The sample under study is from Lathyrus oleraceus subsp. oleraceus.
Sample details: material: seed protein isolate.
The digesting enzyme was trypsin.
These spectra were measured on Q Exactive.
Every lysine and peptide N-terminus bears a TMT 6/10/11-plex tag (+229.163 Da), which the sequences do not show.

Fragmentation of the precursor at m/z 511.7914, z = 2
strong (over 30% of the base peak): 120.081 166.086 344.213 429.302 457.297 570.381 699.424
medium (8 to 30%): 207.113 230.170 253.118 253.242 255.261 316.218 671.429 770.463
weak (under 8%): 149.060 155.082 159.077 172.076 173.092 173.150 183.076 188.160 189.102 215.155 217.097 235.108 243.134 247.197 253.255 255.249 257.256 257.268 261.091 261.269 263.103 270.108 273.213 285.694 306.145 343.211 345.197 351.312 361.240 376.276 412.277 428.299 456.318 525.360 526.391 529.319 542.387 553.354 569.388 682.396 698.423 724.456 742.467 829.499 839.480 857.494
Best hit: NILEASF 0.99
PTMs: only the fixed ones | Molecular formula: C44[13C]4H76N9[15N]O14 | Error: +3.5 ppm | Explained intensity: 84% | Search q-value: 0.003 | Precursor neutral mass: 1021.568 Da | Peptide ends: one end was not made by the enzyme | Stretches of unproven order: none
Fragment ions: 166.086 (y1) | 253.118 (y2) | 344.213 (b1) | 457.297 (b2) | 570.381 (b3) | 699.424 (b4) | 770.463 (b5) | 857.494 (b6) | 235.108 (y2-H2O) | 306.145 (y3-H2O) | 553.354 (b3-NH3) | 682.396 (b4-NH3) | 839.480 (b6-H2O) | 316.218 (a1) | 429.302 (a2) | 542.387 (a3) | 671.429 (a4) | 742.467 (a5) | 829.499 (a6) | 159.077 (int AS) | 243.134 (int LE) | 120.081 (imm. F) | 230.170 (whole tag)